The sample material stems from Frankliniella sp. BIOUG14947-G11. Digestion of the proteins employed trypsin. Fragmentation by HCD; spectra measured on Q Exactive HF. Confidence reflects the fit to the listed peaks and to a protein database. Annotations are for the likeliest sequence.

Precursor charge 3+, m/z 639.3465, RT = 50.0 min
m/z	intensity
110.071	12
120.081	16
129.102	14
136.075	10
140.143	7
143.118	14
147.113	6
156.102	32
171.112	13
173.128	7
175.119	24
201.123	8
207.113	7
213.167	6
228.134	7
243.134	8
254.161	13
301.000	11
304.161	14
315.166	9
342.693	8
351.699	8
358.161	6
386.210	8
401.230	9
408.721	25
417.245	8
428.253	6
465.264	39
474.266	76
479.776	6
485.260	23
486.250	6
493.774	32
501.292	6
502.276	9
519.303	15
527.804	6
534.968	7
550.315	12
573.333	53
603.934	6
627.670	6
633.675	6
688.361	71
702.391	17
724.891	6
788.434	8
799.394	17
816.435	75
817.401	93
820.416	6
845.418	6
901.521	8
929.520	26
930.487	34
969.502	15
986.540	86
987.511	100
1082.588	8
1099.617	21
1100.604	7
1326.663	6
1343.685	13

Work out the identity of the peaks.
immonium F = 120.08, internal LG-CO = 143.12, internal LG = 171.11, y1 = 175.12, internal NL = 228.13, internal LE = 243.13, b2 = 254.16, y2 = 304.16, internal K[+72.0211]N = 315.17, b5-H2O++ = 342.69, b5++ = 351.70, internal LED = 358.16, b3 = 401.23, b6++ = 408.72, y3 = 417.25, b7++ = 465.26, y4 = 474.27, b8++ = 493.77, b4 = 502.28, b9++ = 550.32, y5 = 573.33, p-NH3+++ = 633.68, y6 = 688.36, b5 = 702.39, y7-H2O = 799.39, b6 = 816.44, y7 = 817.40, a7 = 901.52, b7 = 929.52, y8 = 930.49, b8 = 986.54, y9 = 987.51, b9-NH3 = 1082.59, b9 = 1099.62, b11-NH3 = 1326.66, b11 = 1343.69

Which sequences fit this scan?
* RPFTK[+72.0211]NLGLEDVGIER | highly likely, 90%

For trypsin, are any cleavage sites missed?
Zero.